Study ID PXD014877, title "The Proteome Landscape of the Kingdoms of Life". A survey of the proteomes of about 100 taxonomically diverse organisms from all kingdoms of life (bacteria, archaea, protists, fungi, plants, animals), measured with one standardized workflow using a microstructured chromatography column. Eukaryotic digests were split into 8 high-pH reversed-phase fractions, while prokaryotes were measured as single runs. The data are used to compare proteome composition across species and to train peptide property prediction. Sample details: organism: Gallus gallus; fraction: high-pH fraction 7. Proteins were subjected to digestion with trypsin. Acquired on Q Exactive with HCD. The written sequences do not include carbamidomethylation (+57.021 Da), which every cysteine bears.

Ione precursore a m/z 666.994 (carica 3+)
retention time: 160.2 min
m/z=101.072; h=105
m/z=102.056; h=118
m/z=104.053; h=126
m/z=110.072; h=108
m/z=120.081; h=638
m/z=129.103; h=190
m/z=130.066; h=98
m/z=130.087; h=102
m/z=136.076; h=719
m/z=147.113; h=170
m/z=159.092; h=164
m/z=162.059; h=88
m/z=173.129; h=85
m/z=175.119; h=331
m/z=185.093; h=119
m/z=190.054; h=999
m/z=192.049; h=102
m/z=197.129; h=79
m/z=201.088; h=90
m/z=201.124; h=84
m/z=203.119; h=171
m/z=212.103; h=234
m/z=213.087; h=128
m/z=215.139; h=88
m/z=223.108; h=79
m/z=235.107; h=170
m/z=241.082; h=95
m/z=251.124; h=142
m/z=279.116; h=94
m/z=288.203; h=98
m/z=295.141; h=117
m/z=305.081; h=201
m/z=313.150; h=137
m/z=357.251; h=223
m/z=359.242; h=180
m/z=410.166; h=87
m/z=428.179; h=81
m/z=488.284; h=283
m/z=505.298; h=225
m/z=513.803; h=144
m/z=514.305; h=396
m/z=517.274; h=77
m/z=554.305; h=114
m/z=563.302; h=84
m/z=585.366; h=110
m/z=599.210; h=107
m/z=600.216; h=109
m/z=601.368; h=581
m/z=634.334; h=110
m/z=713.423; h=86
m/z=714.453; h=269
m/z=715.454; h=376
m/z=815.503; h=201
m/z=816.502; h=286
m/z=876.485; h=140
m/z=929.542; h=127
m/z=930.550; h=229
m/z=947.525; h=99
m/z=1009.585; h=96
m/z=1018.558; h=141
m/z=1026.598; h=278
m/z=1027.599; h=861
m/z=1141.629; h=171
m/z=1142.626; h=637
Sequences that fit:
* ISYGQDWMAAYQVEPLK - high
Modifications: none
Calculated mass: 1997.9557 Da
Cleavages seen: 8 of 16
Neutral mass: 1997.960 Da
Residues whose order the peaks leave open: I1-S2, Y3-M8, V13-E14, P15-L16
What each peak is:
147.113  y1
357.251  y3
585.366  y5
713.423  y6
876.485  y7
947.525  y8
1018.558  y9
201.124  b2
129.103  y1-H2O
130.087  y1-NH3
173.129  a2
101.072  imm(Q)
102.056  imm(E)
104.053  imm(M)
136.076  imm(Y)
159.092  imm(W)